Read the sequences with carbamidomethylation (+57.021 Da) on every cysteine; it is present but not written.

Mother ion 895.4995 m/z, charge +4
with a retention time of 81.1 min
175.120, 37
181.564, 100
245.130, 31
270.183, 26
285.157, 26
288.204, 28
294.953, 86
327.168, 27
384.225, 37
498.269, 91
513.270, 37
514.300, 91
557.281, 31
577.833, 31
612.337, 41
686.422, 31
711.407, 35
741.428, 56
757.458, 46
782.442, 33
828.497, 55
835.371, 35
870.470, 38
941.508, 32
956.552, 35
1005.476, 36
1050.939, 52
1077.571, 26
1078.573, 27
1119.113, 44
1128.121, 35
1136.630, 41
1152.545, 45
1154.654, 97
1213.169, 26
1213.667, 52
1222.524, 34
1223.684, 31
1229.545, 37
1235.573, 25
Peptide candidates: {"ENFALIHVSLVPVIHGEQK[Acetyl]TK[Acetyl]PTQAAIK[Acetyl]DLR": 0.35, "another sequence or form": 0.65}
Precursor neutral mass: 3577.969 Da
Peak annotations: y1 175.12, y2 288.20, int(PTQ) 327.17, int(QAAI) 384.23, b5-18 557.28, y10^2 577.83, b11^2 612.34, y5 686.42, y6 757.46, y7 828.50, b25^3 941.51, y8 956.55, b20-18^2 1119.11, b20^2 1128.12, y10 1154.65, b21^2 1213.17, b21^2 iso1 1213.67, b11 1223.68

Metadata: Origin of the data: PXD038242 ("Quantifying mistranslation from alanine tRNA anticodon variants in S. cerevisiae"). The sample under study is from Saccharomyces cerevisiae. Conditions of this sample: material: cells; medium: medium lacking leucine and uracil. For digestion, trypsin was used. Run on Orbitrap Eclipse, fragmented with HCD.